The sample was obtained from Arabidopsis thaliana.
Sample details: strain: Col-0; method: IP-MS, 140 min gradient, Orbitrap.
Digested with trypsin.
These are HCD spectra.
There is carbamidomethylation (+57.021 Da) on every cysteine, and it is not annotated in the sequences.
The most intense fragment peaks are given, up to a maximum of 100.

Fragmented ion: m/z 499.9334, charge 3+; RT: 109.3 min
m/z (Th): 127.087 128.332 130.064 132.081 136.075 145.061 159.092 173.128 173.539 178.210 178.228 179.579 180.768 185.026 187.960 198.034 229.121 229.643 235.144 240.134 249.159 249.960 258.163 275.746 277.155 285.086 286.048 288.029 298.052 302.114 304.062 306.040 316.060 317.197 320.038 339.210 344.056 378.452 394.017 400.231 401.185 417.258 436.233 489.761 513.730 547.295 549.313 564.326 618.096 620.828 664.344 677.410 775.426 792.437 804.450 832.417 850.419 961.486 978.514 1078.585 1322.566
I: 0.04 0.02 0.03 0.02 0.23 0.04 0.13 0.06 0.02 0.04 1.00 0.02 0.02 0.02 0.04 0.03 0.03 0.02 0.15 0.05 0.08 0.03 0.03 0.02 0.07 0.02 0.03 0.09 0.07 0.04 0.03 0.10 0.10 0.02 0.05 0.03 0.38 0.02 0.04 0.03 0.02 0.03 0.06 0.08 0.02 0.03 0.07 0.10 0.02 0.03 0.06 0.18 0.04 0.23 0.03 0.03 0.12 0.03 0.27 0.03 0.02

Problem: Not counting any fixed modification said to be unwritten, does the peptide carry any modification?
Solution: No.

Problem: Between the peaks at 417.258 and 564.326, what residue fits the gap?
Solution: The residue matching the gap of 147.068 is phenylalanine (F), residue mass 147.068.

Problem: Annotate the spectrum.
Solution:
978.514	y7
792.437	y6
136.075	immonium Y
677.410	y5
159.092	immonium W
564.326	y4
489.761	y7^2
240.134	b3-18
145.061	b2
417.258	y3
339.210	y5^2
400.231	y3-17
547.295	y4-17
961.486	y7-17
620.828	y9^2
401.185	VWD internal

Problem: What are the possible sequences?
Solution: GSLYVWDLFNRK
How sure: firm

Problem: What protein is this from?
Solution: Protein HIRA (HIRA, Q9LXN4), residues 712 to 723 (other genes whose proteins hold it: 1).